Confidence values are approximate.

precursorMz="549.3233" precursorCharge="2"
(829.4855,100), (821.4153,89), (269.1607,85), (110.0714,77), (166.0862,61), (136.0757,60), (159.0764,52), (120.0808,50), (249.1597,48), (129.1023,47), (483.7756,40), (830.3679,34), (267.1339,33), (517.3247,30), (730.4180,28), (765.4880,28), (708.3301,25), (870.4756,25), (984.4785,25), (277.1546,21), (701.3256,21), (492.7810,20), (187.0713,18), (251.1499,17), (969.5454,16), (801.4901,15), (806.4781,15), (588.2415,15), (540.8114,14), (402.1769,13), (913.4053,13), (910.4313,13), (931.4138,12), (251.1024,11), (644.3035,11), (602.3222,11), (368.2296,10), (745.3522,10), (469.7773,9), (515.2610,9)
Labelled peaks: y2 (269.16), y3 (368.23), y7 (870.48), y8 (969.55), b6 (730.42), b7 (829.49), b8 2+ (483.78), y2-H2O (251.15), y7-CH4SO (806.48), b7-CH4SO (765.49), a7 (801.49), precursor-CH4SO 2+ (517.32), precursor-NH3 2+ (540.81), imm(H) (110.07)
Shortlist:
- KVM(+15.99)ELLVHL: near certain, 99%
PTMs: oxidation on M3
Elemental formula: C50H88N12O13S
Error: +0.5 ppm
Intensity explained: 41%
Backbone bonds with an ion: 5 of 8
From protein: Proteasome adapter and scaffold protein ECM29 (ECPAS, Q5VYK3)
Residues: 57-65
Organism: Homo sapiens
Probable second peptide in the scan: DAYTHLETF [z=2] - y1 (166.09), b2 (187.07), y2 (267.13), b5 (588.24), b6 (701.33), b7 (830.37), y7 (910.43), b8 (931.41)

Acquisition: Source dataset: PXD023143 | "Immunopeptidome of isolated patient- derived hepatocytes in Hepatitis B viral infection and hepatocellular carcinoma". Sampled organism(s): Homo sapiens. The sample: extract: HLA-I bound peptides (immunoprecipitation). Keep in mind that nobody digested this sample with a protease before measuring it. Note that the data were acquired on Orbitrap Fusion Lumos with HCD fragmentation.